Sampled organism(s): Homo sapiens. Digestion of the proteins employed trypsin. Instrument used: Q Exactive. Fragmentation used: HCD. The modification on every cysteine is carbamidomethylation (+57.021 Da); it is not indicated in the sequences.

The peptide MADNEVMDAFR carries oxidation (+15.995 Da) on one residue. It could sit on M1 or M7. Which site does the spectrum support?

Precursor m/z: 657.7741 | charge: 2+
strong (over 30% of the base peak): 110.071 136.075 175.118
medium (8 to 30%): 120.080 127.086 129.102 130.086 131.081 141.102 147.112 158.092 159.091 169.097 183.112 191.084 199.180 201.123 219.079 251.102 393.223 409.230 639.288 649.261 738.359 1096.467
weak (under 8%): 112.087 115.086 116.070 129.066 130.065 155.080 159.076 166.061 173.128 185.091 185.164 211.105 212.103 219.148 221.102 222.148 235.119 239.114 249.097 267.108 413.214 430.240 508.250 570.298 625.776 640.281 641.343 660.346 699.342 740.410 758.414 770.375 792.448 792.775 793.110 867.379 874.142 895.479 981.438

When tested against b(2) at 219.079, y(5) at 639.288 and y(6) at 738.359, the placement at M1 holds and the placement at M7 does not. The site of modification is M1; the peptide is M[Oxidation]ADNEVMDAFR.

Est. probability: 0.99
Fragment annotation:
112.087	Imm-R-NH3
120.080	Imm-F
155.080	b(2)-CH4SO
158.092	y(1)-NH3
175.118	y(1)
191.084	a(2)
219.079	b(2)
393.223	y(3)
508.250	y(4)
625.776	parent-CH4SO++
639.288	y(5)
649.261	parent-NH3++
738.359	y(6)
981.438	y(8)
1096.467	y(9)